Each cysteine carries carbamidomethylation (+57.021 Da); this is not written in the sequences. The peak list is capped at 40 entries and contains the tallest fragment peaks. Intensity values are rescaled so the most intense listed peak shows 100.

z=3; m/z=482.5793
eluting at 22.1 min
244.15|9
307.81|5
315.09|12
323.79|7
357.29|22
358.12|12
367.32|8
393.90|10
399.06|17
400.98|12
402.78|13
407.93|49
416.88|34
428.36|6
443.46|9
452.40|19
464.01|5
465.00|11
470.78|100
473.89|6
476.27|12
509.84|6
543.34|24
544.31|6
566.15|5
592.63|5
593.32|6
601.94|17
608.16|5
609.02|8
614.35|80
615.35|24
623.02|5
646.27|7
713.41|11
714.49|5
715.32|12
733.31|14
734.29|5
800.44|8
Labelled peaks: 244.15 y2 +PK; 428.36 y4 +LA; 543.34 y5 +D; 614.35 y6 +A; 307.81 y6++; 713.41 y7 +V; 357.29 y7++; 800.44 y8 +S; 400.98 y8++; 623.02 y12++; 646.27 b6; 323.79 b6++; 733.31 b7 +S; 367.32 b7++; 416.88 b8++ +V; 452.40 b9++ +A; 509.84 b10++ +D; 601.94 b12++ +LA; 715.32 b7-H2O; 407.93 b8-H2O++; 544.31 y5 13C; 615.35 y6 13C; 714.49 y7 13C; 734.29 b7 13C
Best hit: NSKNDSSVADLAPK
Estimated confidence: firm
Modified residues: none | Theoretical neutral mass: 1444.7158 Da | Precursor mass error: +0.2 ppm | Intensity explained: 63% | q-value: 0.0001 | Observed mass: 1444.716 Da

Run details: Recorded for this sample: run type: standard; material: synthetic tryptic peptide pool. Instrument = Orbitrap Fusion ETD; fragmentation = CID. Expect fragment mass errors of up to 0.5 m/z. The peptides are synthetic standards.